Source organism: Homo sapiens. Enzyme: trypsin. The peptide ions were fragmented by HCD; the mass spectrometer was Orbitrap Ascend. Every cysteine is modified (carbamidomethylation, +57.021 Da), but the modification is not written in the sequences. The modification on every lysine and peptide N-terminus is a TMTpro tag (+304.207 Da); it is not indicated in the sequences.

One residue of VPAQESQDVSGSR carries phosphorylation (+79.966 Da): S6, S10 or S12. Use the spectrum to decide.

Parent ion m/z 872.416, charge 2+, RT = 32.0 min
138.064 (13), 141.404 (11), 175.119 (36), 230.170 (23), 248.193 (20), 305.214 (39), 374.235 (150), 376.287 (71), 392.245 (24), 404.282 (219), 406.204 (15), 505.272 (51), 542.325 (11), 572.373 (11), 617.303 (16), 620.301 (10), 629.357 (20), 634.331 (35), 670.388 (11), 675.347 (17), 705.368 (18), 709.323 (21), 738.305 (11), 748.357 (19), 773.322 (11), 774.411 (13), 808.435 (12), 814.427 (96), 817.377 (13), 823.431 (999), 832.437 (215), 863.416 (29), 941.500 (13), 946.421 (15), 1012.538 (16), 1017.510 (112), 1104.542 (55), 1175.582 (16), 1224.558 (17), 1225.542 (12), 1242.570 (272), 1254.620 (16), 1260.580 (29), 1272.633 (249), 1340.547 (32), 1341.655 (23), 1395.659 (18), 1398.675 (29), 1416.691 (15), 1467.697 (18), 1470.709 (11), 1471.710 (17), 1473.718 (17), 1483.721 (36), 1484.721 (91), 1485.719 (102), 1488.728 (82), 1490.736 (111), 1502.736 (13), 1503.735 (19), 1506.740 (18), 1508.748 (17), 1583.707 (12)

The modified residue is S6: VPAQES[Phospho]QDVSGSR. The ion evidence from y4 at 406.204, y5 at 505.272 and y7 at 748.357 matches a modified S6 and not a modification on S10. y4 at 406.204, y5 at 505.272 and y7 at 748.357 can be explained by S6 but not by S12.

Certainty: 99%
Fragment annotation:
y1	175.119
tag ion	305.214
a1	376.287
b1	404.282
y4	406.204
y5	505.272
b3	572.373
y6	620.301
y7	748.357
y8-H3PO4	817.377
prec-H3PO4^2	823.431
prec-H2O^2	863.416
y9-H3PO4	946.421
y12-H3PO4	1242.570
y12	1340.547
Probably mixed in: S[Phospho]PASPSQAPYAQR/2 at m/z 872.42, with y5 634.331, y6 705.368, y9 1017.510, y10 1104.542, y11 1175.582, y12 1272.633